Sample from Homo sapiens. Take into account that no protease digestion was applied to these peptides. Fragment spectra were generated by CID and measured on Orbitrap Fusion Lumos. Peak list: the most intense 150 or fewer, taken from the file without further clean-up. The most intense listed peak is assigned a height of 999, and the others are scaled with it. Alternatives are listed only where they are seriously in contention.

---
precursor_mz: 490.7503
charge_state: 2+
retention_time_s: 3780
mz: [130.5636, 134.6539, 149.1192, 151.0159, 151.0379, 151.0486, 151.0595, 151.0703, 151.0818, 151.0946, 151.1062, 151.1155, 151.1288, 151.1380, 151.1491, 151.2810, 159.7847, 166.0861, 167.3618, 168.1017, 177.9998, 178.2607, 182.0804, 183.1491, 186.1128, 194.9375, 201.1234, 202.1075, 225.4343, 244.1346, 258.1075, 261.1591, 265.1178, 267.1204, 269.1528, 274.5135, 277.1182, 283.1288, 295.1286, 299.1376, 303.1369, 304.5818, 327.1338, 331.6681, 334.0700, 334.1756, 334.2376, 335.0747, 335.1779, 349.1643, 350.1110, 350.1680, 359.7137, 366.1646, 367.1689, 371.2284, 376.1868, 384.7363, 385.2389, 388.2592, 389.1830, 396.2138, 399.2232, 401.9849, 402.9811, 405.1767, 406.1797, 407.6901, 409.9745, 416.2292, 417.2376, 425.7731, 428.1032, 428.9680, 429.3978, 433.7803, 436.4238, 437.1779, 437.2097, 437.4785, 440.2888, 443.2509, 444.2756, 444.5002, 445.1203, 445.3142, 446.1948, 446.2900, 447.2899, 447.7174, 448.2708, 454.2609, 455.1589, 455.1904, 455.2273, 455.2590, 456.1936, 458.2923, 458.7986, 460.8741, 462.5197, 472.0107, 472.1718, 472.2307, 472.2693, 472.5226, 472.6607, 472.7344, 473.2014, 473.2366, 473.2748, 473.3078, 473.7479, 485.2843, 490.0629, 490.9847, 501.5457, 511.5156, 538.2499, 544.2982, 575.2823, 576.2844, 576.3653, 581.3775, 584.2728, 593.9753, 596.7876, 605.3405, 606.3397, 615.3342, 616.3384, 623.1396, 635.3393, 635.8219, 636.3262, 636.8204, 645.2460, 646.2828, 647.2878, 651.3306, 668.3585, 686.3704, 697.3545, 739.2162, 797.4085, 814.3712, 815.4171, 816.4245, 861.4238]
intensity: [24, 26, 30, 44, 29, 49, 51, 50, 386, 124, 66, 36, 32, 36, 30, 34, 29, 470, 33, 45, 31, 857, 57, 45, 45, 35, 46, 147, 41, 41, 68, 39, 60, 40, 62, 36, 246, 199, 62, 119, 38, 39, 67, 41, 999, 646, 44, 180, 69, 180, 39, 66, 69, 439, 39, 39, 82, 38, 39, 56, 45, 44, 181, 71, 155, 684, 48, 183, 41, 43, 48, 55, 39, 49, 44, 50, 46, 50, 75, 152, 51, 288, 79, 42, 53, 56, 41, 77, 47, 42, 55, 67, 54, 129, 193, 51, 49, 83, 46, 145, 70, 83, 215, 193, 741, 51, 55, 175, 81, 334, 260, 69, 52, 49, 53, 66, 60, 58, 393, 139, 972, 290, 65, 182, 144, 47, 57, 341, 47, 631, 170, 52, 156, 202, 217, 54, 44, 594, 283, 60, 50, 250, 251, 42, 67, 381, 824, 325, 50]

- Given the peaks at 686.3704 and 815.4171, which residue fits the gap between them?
  gap=129.0467; residue=glutamate (E); residue mass=129.0426

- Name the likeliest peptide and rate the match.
  1) TEVITAAEF (confidence 0.99)

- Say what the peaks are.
  166.0861 = y1, 277.1182 = y2-18, 295.1286 = y2, 366.1646 = y3, 367.1689 = y3 M+1, 443.2509 = b4, 538.2499 = y5, 544.2982 = b5, 615.3342 = b6, 616.3384 = b6 M+1, 651.3306 = y6, 668.3585 = b7-18, 686.3704 = b7, 797.4085 = b8-18, 815.4171 = b8, 816.4245 = b8 M+1, 861.4238 = y8-18
Another precursor seems to contribute: QEFPGSPAF, 2+, precursor 490.23. Ions: 258.1075 = b2, 334.1756 = y3, 405.1767 = b3, 575.2823 = y6, 646.2828 = b6, 814.3712 = b8